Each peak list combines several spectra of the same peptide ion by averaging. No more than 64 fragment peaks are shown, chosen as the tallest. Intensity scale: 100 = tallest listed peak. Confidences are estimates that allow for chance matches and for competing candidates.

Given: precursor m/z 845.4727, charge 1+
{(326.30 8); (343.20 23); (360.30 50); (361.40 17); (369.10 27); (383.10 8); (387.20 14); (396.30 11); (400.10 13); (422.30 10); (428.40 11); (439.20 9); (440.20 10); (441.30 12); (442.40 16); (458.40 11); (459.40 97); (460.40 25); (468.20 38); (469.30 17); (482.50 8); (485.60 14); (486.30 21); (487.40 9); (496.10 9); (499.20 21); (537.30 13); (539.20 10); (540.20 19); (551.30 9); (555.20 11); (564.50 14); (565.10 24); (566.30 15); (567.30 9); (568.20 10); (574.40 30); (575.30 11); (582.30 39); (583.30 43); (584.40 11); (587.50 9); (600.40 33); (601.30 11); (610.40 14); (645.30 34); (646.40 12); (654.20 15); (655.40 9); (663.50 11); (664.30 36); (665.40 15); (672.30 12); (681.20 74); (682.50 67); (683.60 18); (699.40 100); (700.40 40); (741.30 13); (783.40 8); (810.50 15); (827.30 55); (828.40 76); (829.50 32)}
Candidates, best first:
1. SLADVNVK (high, 99%)
Calculated monoisotopic mass: 844.4654 Da
Protein: Bifunctional protein HldE (hldE, P76658)
Location: 85-92
Organism: Escherichia coli
Residues the ladder does not order: S1-L2
Fragment matches: 699.40 [b7], 459.40 [y4], 360.30 [y3], 700.40 [b7 M+1], 582.30 [b6-H2O], 468.20 [b5-H2O], 645.30 [y6], 600.40 [b6], 574.40 [y5], 460.40 [y4 M+1], 486.30 [b5], 361.40 [y3 M+1], 387.20 [b4], 646.40 [y6 M+1], 575.30 [y5 M+1], 601.30 [b6 M+1], 487.40 [b5 M+1]

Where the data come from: Origin (species): Escherichia coli. The spectra were recorded with CID fragmentation. Fragment masses are of low resolution, good to about 0.5 m/z.